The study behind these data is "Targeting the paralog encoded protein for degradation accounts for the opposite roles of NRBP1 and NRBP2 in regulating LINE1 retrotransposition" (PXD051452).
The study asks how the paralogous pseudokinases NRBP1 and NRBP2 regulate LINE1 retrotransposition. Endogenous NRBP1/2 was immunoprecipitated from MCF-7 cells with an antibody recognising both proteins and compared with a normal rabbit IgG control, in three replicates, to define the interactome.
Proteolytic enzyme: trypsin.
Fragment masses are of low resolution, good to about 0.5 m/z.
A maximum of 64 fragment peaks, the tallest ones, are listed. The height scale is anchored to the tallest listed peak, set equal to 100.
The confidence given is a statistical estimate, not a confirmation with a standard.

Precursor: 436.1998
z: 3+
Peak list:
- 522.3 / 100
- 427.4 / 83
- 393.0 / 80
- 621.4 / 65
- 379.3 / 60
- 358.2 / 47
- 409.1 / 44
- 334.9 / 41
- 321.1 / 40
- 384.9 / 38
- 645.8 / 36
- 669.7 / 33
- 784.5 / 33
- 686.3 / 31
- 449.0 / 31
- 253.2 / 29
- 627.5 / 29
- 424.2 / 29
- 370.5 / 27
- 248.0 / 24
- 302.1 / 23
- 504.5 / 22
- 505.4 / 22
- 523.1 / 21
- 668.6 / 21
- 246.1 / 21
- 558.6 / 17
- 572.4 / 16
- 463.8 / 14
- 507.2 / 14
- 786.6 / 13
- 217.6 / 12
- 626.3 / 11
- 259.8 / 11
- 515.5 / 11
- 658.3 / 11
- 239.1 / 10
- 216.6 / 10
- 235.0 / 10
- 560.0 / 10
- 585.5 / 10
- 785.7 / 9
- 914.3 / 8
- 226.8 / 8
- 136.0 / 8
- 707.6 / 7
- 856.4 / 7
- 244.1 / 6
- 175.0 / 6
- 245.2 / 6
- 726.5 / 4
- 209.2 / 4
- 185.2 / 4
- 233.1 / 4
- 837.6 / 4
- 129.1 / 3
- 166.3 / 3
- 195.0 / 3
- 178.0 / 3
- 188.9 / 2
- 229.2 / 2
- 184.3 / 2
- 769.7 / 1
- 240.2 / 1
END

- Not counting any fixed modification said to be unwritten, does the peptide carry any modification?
  Yes. The peptide carries the following: oxidation on M9.

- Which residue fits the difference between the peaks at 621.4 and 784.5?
  The two peaks differ by 163.1; this matches tyrosine (Y), residue mass 163.1.

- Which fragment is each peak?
    175.0 y1
  246.1 y2
  522.3 y4
  621.4 y5
  784.5 y6
  226.8 b4 2+
  686.3 b6
  914.3 b8
  229.2 y2-NH3
  424.2 a4
  136.0 Imm-Y
  785.7 y6 isotope

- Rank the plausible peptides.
  QGHEAYVEM[Oxidation]AR
Match confidence: secure, 99%

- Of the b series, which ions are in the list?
  b4, b6 and b8.